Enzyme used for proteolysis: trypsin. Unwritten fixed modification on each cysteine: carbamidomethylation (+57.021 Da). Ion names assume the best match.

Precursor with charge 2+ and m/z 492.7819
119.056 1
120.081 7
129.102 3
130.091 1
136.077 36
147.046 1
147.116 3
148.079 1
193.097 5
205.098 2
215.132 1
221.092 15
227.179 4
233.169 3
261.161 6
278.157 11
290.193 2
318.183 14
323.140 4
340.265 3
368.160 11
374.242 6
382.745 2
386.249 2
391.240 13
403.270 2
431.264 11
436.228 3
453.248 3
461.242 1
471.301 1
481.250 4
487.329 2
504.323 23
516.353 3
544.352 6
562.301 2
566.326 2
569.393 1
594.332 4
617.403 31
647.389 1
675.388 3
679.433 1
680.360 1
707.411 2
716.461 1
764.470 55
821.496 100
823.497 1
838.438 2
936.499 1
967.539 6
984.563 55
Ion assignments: 120.081 -> immonium F; 129.102 -> y1-H2O; 136.077 -> immonium Y; 193.097 -> a2; 205.098 -> int(GF); 221.092 -> b2; 261.161 -> int(FL); 278.157 -> y2; 318.183 -> int(GFL); 368.160 -> b3; 374.242 -> int(FLL); 382.745 -> y6²⁺; 391.240 -> y3; 431.264 -> int(GFLL); 453.248 -> a4; 471.301 -> int(LLLM); 481.250 -> b4; 487.329 -> int(FLLL); 504.323 -> y4; 594.332 -> b5; 617.403 -> y5; 707.411 -> b6; 764.470 -> y6; 821.496 -> y7; 838.438 -> b7; 984.563 -> parent
Shortlist:
- YGFLLLMK [0.99]
Formula: C49H77N9O10S
Calculated mass: 983.5514 Da
Mass error: -2.2 ppm
Matched intensity: 86%
Bonds covered: 7 of 7
Measured neutral mass: 983.549 Da
Residues the ladder does not order: none